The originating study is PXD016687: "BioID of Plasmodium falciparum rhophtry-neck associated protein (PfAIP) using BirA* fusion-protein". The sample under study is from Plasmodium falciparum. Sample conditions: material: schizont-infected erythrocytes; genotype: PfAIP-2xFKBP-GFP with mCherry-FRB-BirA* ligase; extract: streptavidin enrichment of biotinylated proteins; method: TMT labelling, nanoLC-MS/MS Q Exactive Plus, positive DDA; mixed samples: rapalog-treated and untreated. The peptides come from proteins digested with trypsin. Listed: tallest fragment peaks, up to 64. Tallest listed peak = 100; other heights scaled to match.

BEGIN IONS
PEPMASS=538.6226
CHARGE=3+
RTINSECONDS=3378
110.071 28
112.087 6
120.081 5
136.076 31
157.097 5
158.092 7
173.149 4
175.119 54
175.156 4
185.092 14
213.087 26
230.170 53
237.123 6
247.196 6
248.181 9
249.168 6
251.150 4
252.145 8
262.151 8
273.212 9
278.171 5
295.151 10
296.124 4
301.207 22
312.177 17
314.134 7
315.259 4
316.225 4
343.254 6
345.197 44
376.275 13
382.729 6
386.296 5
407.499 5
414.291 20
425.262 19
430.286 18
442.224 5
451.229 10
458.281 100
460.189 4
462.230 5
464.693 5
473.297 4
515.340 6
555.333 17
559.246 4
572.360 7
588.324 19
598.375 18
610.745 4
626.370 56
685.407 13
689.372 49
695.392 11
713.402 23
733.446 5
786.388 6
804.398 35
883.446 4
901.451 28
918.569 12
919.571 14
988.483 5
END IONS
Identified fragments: 110.071 is imm(H) | 112.087 is imm(R-NH3) | 136.076 is imm(Y) | 157.097 is internal-SP-CO | 158.092 is y_1-NH3 | 175.119 is y_1 | 185.092 is internal-SP | 213.087 is internal-PD | 230.170 is intact tag | 251.150 is internal-IH | 295.151 is y_2-NH3 | 296.124 is internal-PDT-H2O | 312.177 is y_2 | 314.134 is internal-PDT | 345.197 is b_1 | 425.262 is y_3 | 430.286 is a_2 | 442.224 is y_7-H2O 2+ | 451.229 is y_7 2+ | 458.281 is b_2 | 555.333 is b_3 | 588.324 is y_4 | 598.375 is a_4 | 626.370 is b_4 | 685.407 is a_5 | 689.372 is y_5 | 695.392 is b_5-H2O | 713.402 is b_5 | 786.388 is y_6-H2O | 804.398 is y_6 | 883.446 is y_7-H2O | 901.451 is y_7 | 988.483 is y_8
Suggested sequence: (+229.16)-DLPASPDTYIHR
Confidence: firm, 99%
Not ruled out: none in contention
Formula: C69[13C]4H113N18[15N]O22; Mass error: +2.9 ppm; Intensity explained: 77%; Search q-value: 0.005; Protein: RNA helicase (Q2PZH3); Position in protein: 338-349; Protein's organism: Plasmodium falciparum; Precursor neutral mass: 1612.846 Da; Cleavage: one end was not made by the enzyme; Order taken from the database: none